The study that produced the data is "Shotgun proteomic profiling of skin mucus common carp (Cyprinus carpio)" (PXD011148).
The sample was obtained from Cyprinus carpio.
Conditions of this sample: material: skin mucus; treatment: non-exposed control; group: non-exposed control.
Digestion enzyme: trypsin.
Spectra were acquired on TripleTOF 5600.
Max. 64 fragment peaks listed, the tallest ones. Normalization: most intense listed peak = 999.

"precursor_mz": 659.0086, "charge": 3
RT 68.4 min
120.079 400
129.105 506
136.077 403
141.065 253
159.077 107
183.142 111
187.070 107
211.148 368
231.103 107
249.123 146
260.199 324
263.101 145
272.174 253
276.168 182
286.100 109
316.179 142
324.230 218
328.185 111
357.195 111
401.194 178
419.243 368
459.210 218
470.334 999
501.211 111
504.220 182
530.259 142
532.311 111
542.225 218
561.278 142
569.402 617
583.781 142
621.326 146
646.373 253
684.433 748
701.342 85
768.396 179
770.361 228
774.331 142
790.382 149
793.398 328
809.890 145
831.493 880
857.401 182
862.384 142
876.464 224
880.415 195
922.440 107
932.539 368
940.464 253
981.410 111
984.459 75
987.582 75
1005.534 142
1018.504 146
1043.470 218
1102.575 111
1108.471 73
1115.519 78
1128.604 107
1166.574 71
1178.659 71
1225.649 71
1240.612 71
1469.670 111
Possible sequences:
1) ADSTFKTEYTFDVPIIK	99%
Mods: none; Elemental formula: C92H139N19O29; Theoretical neutral mass: 1973.9986 Da; Matched intensity: 41%; Bond coverage: 8 of 16
Ions assigned: y4 (470.334), y7 (831.493), y6 (684.433), y5 (569.402), imm Y (136.077), imm F (120.079), y8 (932.539), y2 (260.199), int PII (324.230), b9 (1043.470), b8 (880.415), b8-H2O (862.384), a2 (159.077), b2 (187.070)